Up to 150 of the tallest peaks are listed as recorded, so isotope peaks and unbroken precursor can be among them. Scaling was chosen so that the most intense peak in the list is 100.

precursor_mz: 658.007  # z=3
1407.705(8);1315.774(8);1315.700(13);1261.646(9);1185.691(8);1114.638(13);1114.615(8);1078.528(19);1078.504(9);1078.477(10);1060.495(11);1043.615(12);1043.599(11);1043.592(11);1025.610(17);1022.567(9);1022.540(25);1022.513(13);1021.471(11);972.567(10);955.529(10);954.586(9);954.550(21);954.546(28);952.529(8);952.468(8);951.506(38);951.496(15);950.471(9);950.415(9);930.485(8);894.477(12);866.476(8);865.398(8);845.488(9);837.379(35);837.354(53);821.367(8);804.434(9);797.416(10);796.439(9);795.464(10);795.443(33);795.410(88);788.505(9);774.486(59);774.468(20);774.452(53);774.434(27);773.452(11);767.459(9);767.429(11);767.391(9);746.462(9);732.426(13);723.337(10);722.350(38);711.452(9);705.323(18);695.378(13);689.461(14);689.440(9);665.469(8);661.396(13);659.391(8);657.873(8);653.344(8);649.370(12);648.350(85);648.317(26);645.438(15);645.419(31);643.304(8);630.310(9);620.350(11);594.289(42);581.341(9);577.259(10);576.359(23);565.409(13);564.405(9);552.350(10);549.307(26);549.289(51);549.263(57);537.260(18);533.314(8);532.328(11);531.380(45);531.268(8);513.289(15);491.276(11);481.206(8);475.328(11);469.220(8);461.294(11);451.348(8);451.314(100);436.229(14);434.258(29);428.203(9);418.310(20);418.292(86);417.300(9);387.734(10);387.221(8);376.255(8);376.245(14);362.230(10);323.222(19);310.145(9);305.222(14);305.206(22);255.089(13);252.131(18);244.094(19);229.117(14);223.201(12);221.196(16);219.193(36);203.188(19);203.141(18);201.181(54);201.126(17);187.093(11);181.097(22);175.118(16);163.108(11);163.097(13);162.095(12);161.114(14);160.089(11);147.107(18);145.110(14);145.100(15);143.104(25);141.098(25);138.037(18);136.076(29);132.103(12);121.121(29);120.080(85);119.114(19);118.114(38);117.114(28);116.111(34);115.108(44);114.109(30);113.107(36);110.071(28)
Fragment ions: y1 +R (175.118), y5 (537.260), y6 +G (594.289), y7 +Q (722.350), y8 +D (837.379), y9 +I (950.471), y10 +A (1021.471), y11 +G (1078.528), b1 +[iTRAQ8plex]-E (434.258), b2 +D (549.289), b3 +V (648.350), b4 +F (795.410), b5 +V (894.477), b6 +G (951.506), b7 +A (1022.540), y6-NH3 (577.259), y7-NH3 (705.323), y11-H2O (1060.495), b2-H2O (531.268), a3 (620.350), a4 (767.429), tag reporter (113.107), tag reporter (114.109), tag reporter (115.108), tag reporter (116.111), tag reporter (117.114), tag reporter (118.114), tag reporter (119.114), tag reporter (121.121)
Sequence: [iTRAQ8plex]-EDVFVGAIDQGTSSSR (prob. 90%)
Chemical formula: C76[13C]7H134N23[15N]O31
Cleavages seen: 12 of 15
Residues the ladder does not order: T12-S15

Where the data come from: Source species: Arachis hypogaea. Sample details: run type: fraction series; material: shell; extract: high-pH reversed-phase peptide fraction; itraq channels: mixed treatment conditions. enzyme=trypsin. Data acquired on TripleTOF 5600.